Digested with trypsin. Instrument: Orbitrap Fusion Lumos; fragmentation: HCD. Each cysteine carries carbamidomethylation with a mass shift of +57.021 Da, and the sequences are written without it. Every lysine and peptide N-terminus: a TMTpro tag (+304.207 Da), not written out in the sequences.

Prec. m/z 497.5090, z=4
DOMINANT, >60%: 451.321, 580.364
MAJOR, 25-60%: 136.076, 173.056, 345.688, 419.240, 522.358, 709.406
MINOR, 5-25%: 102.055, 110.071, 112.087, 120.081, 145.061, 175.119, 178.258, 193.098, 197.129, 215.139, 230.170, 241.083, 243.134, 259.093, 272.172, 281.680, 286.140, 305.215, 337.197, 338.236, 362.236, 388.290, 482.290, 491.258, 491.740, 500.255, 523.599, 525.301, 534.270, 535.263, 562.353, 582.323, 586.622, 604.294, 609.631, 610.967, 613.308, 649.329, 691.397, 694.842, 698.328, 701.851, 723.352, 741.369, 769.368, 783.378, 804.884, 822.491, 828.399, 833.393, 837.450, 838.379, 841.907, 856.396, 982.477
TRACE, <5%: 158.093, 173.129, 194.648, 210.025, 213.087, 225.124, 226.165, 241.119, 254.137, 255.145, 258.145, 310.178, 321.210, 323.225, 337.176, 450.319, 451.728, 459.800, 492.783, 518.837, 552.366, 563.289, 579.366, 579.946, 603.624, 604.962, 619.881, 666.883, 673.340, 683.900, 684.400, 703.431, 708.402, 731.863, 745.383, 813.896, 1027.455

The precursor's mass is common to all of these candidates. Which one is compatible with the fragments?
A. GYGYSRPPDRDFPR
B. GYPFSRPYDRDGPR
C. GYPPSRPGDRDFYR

The peptide is GYGYSRPPDRDFPR (A).

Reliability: confident, 99%
What each peak is: immonium R-NH3 (112.087) | immonium F (120.081) | immonium Y (136.076) | y1-NH3 (158.093) | y1 (175.119) | y2-NH3 (255.145) | y2 (272.172) | intact tag (305.215) | y5-NH3++ (337.176) | y5++ (345.688) | b1 (362.236) | y3 (419.240) | y7++ (451.728) | y8-NH3++ (491.740) | y8++ (500.255) | b11+++ (523.599) | b2 (525.301) | y4 (534.270) | b3 (582.323) | y10-NH3++ (613.308) | b9++ (649.329) | y5-NH3 (673.340) | y11-NH3++ (694.842) | y12-NH3++ (723.352) | y12++ (731.863) | b4 (745.383) | y13-NH3++ (804.884) | y8-NH3 (982.477)